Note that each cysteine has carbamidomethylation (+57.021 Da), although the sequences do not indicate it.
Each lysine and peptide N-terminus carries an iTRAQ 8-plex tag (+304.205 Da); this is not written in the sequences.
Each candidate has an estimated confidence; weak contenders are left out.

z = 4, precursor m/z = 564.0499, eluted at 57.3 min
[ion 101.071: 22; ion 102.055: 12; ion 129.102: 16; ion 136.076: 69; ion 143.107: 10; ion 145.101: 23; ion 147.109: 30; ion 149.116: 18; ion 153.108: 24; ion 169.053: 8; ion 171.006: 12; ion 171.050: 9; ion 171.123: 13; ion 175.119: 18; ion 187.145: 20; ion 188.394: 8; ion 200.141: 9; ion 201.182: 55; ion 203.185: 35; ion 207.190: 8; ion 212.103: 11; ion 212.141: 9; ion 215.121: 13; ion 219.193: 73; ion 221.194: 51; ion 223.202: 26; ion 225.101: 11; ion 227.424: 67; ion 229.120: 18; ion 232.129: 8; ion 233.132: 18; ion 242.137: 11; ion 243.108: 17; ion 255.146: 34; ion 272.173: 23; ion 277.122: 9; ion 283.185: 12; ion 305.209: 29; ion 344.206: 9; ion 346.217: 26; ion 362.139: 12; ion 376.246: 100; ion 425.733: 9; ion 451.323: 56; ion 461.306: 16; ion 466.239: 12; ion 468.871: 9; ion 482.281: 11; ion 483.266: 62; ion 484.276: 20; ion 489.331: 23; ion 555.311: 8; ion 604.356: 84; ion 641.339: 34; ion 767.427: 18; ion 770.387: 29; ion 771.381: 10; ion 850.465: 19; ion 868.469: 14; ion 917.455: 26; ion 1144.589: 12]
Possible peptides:
1. AIDYTIQNIFESAPNPR	99%
Molecular formula: C94[13C]7H157N26[15N]O31
Calculated mass: 2252.1744 Da
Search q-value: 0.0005
Measured neutral mass: 2252.170 Da
Assignments: 175.119 [y1] | 272.173 [y2] | 483.266 [y4] | 242.137 [y4++] | 641.339 [y6] | 770.387 [y7] | 917.455 [y8] | 1144.589 [y10] | 376.246 [b1] | 489.331 [b2] | 604.356 [b3] | 767.427 [b4] | 868.469 [b5] | 255.146 [y2-NH3] | 466.239 [y4-NH3] | 850.465 [b5-H2O] | 101.071 [imm Q] | 102.055 [imm E] | 136.076 [imm Y]

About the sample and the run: Derived from Capra hircus. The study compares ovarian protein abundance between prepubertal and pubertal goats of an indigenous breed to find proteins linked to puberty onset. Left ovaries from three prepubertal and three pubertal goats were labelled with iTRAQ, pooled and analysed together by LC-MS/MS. Conditions of this sample: strain: Anhui white goat; material: ovary; itraq mix: prepubertal and pubertal ovaries. Peptides were produced with trypsin as the protease. What were the spectra measured on? Q Exactive HF.